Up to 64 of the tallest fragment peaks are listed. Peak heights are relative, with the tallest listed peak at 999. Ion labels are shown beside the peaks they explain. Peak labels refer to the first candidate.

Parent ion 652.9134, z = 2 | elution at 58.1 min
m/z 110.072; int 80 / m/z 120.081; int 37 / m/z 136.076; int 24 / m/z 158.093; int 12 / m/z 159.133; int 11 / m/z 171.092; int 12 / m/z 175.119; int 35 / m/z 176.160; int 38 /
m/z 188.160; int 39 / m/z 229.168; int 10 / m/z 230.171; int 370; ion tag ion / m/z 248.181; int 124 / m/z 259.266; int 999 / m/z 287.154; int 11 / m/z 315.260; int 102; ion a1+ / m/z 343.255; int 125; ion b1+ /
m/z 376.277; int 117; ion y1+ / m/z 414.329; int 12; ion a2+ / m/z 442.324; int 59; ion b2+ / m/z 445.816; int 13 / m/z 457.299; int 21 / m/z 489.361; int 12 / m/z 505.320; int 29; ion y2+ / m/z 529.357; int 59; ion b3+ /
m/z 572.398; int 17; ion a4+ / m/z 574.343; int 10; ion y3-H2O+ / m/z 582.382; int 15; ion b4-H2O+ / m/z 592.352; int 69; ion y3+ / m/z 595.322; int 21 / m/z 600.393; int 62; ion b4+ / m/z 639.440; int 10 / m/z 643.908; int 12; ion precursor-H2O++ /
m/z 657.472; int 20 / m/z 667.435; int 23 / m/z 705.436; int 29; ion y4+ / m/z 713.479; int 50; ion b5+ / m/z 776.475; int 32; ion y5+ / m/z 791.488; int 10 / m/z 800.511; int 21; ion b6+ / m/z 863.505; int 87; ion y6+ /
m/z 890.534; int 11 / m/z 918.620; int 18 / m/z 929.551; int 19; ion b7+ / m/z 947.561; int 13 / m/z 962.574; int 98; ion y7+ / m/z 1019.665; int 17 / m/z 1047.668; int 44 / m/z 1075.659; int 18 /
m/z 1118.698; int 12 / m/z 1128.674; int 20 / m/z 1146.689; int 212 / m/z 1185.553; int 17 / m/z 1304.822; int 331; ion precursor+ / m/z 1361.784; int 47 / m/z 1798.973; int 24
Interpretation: (tmt)-IVSALSEK(tmt)
Confidence in the match: very high
Modifications: a TMT 6/10/11-plex tag on the N-terminus and a TMT 6/10/11-plex tag on K8 | Elemental formula: C53[13C]8H107N11[15N]2O17 | Calculated monoisotopic mass: 1303.8117 Da | Intensity explained: 46% | Cleavages seen: 7 of 7 | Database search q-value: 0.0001 | Neutral mass: 1303.812 Da

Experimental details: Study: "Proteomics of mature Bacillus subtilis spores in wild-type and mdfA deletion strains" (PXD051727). The specimen is from Bacillus subtilis PY79. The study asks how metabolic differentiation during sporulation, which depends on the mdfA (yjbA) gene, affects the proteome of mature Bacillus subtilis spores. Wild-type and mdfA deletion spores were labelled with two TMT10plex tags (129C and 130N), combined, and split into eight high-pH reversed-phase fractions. Conditions of this sample: strain: PY79; material: mature spores; extract: high pH reversed-phase peptide fraction; fraction: 6. Peptides were generated by digestion with trypsin. Spectra from Orbitrap Fusion.